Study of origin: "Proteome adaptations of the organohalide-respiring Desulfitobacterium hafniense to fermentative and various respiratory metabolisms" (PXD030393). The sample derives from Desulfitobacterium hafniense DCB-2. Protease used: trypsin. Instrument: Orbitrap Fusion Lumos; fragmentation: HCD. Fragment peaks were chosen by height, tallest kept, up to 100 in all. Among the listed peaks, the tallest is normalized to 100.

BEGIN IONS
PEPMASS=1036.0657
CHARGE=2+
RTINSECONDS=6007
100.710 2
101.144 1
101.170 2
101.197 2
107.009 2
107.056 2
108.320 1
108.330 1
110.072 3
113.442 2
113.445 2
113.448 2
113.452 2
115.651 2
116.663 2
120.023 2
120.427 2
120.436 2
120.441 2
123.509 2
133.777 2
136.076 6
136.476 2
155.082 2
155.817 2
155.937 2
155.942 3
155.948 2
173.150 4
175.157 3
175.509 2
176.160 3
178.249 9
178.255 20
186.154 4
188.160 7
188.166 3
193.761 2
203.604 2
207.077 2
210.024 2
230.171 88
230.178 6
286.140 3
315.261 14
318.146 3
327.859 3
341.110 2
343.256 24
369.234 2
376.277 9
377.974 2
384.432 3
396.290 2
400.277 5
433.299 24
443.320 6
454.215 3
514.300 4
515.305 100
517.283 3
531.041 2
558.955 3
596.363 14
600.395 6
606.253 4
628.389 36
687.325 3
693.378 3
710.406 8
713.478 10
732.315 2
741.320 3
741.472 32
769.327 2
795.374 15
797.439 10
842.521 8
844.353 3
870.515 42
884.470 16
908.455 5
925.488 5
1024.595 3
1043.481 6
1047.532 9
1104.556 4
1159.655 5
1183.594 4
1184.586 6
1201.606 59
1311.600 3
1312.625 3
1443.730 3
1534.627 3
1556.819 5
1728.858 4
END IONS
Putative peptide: [+229.1629]-IGDLLEPGYSSNYGK[+229.1629] - 99%
Modified residues: a TMT 6/10/11-plex tag on the N-terminus and a TMT 6/10/11-plex tag on K15; Precursor mass error: +6.2 ppm; Intensity explained: 73%; Backbone bonds with an ion: 14 of 14; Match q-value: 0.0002; From protein: Rifampin ADP-ribosylating transferase (Dhaf_2644, B8FW58); Position in protein: 23-37; Measured neutral mass: 2070.117 Da; Order not fixed by the main ion series: none
What each peak is:
b3: 515.305
intact tag: 230.171
y9: 1201.606
b6: 870.515
b4: 628.389
b5: 741.472
y2: 433.299
b1: 343.256
y6: 884.470
a1: 315.261
y3: 596.363
a5: 713.478
y5: 797.439
y1: 376.277
y7: 1047.532
a6: 842.521
y4: 710.406
a4: 600.395
y9-NH3: 1184.586
Y immonium: 136.076
b2: 400.277
y12: 1556.819
y8: 1104.556
y9-H2O: 1183.594
internal PGYSSN: 606.253
y14: 1728.858
b8: 1024.595
internal GDL: 286.140
y4-NH3: 693.378
internal PGY: 318.146
y11: 1443.730
internal PG: 155.082